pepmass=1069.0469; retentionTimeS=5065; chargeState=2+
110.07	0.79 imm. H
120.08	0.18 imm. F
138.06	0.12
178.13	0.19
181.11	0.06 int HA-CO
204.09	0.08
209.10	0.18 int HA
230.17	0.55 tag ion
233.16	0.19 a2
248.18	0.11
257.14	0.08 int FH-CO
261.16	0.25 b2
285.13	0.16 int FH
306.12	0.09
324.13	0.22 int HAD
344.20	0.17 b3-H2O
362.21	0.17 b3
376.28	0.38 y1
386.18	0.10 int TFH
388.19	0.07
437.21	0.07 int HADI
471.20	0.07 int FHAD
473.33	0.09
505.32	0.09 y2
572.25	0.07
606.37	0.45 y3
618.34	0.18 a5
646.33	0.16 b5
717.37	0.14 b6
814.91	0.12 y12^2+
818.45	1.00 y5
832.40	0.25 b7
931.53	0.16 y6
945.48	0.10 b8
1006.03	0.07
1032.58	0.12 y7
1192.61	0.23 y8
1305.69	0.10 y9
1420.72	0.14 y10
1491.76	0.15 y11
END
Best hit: LFTFHADIC(+57.02)TLPDTEK(+229.16)
Match confidence: very high
Lower-ranked matches: nothing close
Mods: carbamidomethylation on C9 and a TMT 6/10/11-plex tag on K16; Chemical formula: C94[13C]4H150N21[15N]O29S; Calculated monoisotopic mass: 2136.0764 Da; Precursor mass error: +1.3 ppm; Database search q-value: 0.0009; Protein: Albumin (ALB, P02769); Position in protein: 529-544; Organism: Bos taurus

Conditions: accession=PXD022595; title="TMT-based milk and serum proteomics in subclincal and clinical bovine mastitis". The sample was obtained from Bos taurus. The sample: material: serum. Proteolysis: trypsin. The data come from Q Exactive.